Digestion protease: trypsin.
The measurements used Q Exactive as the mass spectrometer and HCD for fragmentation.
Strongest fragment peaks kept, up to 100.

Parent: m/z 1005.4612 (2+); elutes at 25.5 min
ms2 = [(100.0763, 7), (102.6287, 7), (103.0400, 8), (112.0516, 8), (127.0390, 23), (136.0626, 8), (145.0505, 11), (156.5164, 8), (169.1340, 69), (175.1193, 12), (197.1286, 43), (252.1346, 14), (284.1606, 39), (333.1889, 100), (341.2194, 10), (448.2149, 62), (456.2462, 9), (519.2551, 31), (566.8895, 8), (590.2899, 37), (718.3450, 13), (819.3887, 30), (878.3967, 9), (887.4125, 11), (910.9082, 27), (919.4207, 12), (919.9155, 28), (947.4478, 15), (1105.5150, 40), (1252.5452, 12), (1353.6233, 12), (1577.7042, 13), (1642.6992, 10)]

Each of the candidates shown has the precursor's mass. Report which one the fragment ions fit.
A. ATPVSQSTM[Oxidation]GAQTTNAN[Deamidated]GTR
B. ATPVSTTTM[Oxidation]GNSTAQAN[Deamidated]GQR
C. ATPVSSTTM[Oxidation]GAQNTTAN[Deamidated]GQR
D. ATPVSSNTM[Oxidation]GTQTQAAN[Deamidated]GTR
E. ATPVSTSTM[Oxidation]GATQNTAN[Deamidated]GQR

Answer: D
Counting the matched b and y ions gives 6 for A, 3 for B, 3 for C, 13 for D and 3 for E.

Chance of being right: 0.99
Labelled peaks:
y1 175.1193
y3 333.1889
y4 448.2149
y5 519.2551
y6 590.2899
y7 718.3450
y8 819.3887
y9 947.4478
y11 1105.5150
y12 1252.5452
y13 1353.6233
y18++ 919.4207
b5 456.2462
y18-NH3++ 910.9082
b3-H2O 252.1346
int PV-CO 169.1340
int PV 197.1286
int PVS 284.1606